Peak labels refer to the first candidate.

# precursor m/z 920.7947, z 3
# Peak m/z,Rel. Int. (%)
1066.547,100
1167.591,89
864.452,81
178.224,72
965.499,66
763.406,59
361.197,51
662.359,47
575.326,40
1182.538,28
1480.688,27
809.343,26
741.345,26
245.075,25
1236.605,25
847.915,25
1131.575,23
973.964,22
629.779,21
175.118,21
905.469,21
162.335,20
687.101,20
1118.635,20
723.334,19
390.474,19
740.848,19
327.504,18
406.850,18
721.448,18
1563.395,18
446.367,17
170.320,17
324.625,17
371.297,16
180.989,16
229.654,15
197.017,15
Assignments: y1 175.118 | int DE 245.075 | y2 361.197 | y4 575.326 | y5 662.359 | b15^2 740.848 | b15^2 iso1 741.345 | y6 763.406 | b17^2 847.915 | y7 864.452 | y8 965.499 | y9 1066.547 | y10 1167.591 | b13 1236.605 | b15 1480.688
Best candidate: GSSVLVVHGDDGLDELTTTTTSTIWR
ID confidence: 90%
Mods: none | Explained intensity: 58% | Cleavages seen: 11 of 25 | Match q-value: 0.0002 | Taxon: Mycolicibacterium smegmatis | Measured neutral mass: 2759.362 Da

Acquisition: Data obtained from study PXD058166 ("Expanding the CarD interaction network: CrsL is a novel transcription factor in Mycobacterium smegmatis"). Taxon: Mycolicibacterium smegmatis. Conditions of this sample: material: cells; genotype: CarD-FLAG; treatment: anhydrotetracycline induction; dose: 1 ng/mL anhydrotetracycline; time: stationary phase (24 h); medium: Middlebrook 7H9 with 0.2% glycerol and 0.05% Tween 80; extract: anti-FLAG immunoprecipitation eluate. Enzymatic digestion was performed using trypsin. Note that the data were acquired on Orbitrap Fusion Lumos with HCD fragmentation.